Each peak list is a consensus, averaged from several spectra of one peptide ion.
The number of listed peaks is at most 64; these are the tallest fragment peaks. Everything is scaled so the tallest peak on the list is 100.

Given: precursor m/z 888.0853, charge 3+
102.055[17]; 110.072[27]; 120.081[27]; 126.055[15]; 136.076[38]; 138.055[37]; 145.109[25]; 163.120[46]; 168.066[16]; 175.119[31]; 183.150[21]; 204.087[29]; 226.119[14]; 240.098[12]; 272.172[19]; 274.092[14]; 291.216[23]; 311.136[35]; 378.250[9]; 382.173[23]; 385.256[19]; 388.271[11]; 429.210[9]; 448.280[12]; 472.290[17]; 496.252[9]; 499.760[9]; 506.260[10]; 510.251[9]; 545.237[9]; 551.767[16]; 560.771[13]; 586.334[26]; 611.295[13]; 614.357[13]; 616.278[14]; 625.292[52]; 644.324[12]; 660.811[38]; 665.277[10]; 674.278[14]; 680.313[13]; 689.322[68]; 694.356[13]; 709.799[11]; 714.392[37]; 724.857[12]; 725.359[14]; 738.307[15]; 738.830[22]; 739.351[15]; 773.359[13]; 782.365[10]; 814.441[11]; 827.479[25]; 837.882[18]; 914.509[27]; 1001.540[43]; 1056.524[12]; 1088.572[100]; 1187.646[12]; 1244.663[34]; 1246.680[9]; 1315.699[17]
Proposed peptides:
1) [iTRAQ4plex]-RFPS[Phospho]TGSC[Carbamidomethyl]TEAGVSSSLQNSPIR	50%
2) [iTRAQ4plex]-RFPSTGS[Phospho]C[Carbamidomethyl]TEAGVSSSLQNSPIR	30%
3) [iTRAQ4plex]-RFPST[Phospho]GSC[Carbamidomethyl]TEAGVSSSLQNSPIR	15%
Taxon: Mus musculus
Annotation, taking the likeliest candidate:
m/z 102.055: immonium E
m/z 120.081: immonium F
m/z 145.109: tag ion
m/z 175.119: y(1)
m/z 385.256: y(3)
m/z 448.280: b(2)
m/z 472.290: y(4)
m/z 510.251: b(8)-98^2
m/z 560.771: b(9)-98^2
m/z 586.334: y(5)
m/z 614.357: b(4)-98
m/z 625.292: b(10)-98^2
m/z 660.811: b(11)-98^2
m/z 665.277: b(10)-18^2
m/z 674.278: b(10)^2
m/z 689.322: b(12)-98^2
m/z 709.799: b(11)^2
m/z 714.392: y(6)
m/z 738.307: b(12)^2
m/z 827.479: y(7)
m/z 914.509: y(8)
m/z 1001.540: y(9)
m/z 1088.572: y(10)
m/z 1187.646: y(11)
m/z 1244.663: y(12)
m/z 1315.699: y(13)

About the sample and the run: The analysed material came from Mus musculus. Which fragmentation method? HCD.